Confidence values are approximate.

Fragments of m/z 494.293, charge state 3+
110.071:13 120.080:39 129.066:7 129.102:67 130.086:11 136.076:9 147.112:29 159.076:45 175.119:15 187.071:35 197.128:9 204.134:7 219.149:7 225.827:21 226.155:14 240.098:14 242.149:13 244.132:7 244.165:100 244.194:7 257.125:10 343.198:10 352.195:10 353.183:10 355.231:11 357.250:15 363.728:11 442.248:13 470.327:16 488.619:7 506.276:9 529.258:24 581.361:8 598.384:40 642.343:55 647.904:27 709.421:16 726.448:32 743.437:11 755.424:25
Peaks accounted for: {"129.102": "y1-H2O+", "130.086": "y1-NH3+", "147.112": "y1+", "159.076": "a2+", "187.071": "b2+", "226.155": "y2-H2O+", "242.149": "int(LQ)", "244.165": "y2+", "257.125": "int(QQ)", "343.198": "int(VKD)", "355.231": "int(LLQ)", "357.250": "y3+", "363.728": "y6++", "442.248": "b8++", "470.327": "y4+", "488.619": "prec-NH3+++", "506.276": "b9++", "529.258": "b5+", "581.361": "y5-NH3+", "598.384": "y5+", "642.343": "b6+", "647.904": "y11++", "709.421": "y6-NH3+", "726.448": "y6+", "755.424": "b7+"}
Candidates:
1. DAVKDLLQQLLPK - 99%
Theoretical neutral mass: 1479.8661 Da
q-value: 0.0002
From protein: General transcription factor IIH subunit 1 (GTF2H1, P32780)
Species: Homo sapiens
Observed mass: 1479.857 Da
Order not shown by the fragments: D1-A2, V3-D5

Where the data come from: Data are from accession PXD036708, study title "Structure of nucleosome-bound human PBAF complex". The material is from Homo sapiens. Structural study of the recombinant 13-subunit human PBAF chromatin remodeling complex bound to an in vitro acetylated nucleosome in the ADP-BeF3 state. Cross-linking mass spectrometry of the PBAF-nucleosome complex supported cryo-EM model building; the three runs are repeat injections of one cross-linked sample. The sample: strain: Expi293F; material: purified recombinant PBAF complex bound to acetylated nucleosome; treatment: DSS cross-linking with ADP-BeF3. Cleavage enzyme: trypsin. Acquisition: HCD on Q Exactive.